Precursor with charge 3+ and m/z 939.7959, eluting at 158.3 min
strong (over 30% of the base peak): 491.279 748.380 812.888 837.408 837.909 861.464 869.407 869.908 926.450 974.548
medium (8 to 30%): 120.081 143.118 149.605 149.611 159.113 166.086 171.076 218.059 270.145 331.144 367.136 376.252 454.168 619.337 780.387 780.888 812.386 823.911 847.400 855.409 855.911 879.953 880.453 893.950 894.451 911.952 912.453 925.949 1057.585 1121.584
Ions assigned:
y1 +F 166.086
b1 +[+304.2071]-A 376.252
b2 +D 491.279
b3 +Q 619.337
b4 +E 748.380
b5 +L 861.464
b6 +L 974.548
b7 +M[+15.9949] 1121.584
b11²⁺ 812.386
b12²⁺ +N 869.407
b13²⁺ +I 925.949
b7-CH4SO 1057.585
internal IC[+57.0215]G 331.144
internal HDN 367.136
internal SHDN 454.168
imm. F 120.081
b11²⁺ 13C 812.888
b12²⁺ 13C 869.908
b13²⁺ 13C 926.450
Possible peptides:
#1 [+304.2071]-ADQELLM[+15.9949]YSHDNIIC[+57.0215]GITSVAF	0.99
Modifications: a TMTpro tag on the N-terminus, oxidation on M7 and carbamidomethylation on C15
Theoretical neutral mass: 2816.3686 Da
Bonds covered: 11 of 21
Observed mass: 2816.366 Da
Order not fixed by the main ion series: Y8-D11, I14-A21

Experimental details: The study's record names Homo sapiens and Mus musculus. The sample: run type: fraction series; material: hippocampus; tmt channels: wild type and Crbn knockout mice (4 each); fraction: 14. The protease used was trypsin. Spectra were recorded on Orbitrap Eclipse using HCD fragmentation.